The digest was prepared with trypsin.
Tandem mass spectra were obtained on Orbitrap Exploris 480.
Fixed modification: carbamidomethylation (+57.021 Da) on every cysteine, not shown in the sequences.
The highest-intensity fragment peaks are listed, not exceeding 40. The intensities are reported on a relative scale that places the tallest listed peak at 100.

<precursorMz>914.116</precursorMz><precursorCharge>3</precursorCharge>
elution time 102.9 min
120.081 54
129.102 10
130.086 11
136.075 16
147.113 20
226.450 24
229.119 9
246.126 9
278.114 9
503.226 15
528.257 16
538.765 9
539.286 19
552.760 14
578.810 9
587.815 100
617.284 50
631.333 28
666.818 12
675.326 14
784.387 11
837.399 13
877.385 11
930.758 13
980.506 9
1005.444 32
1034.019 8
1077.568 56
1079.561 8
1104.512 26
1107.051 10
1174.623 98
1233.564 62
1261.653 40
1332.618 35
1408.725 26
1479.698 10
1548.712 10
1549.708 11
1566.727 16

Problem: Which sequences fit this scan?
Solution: YGGLHFSDQVEVFSPPGSDRASFIK
P(correct): 99%

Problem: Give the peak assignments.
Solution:
587.815	y11^2
1174.623	y11
1233.564	b11
1077.568	y10
120.081	immonium F
617.284	b11^2
1261.653	y12
1332.618	b12
1005.444	b9
631.333	y12^2
1408.725	y13
1104.512	b10
147.113	y1
539.286	y10^2
1566.727	b14
136.075	immonium Y
528.257	b5
503.226	b9^2
552.760	b10^2
675.326	b6
666.818	b12^2
1549.708	b14-NH3
877.385	b8
130.086	y1-NH3
1548.712	b14-H2O
1479.698	b13
1107.051	y20^2
129.102	y1-H2O
278.114	b3
229.119	VE internal
578.810	y11-H2O^2

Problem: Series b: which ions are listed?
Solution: b3, b5, b6, b8, b9, b10, b11, b12, b13 and b14.

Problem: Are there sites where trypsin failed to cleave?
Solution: 1, located after R20.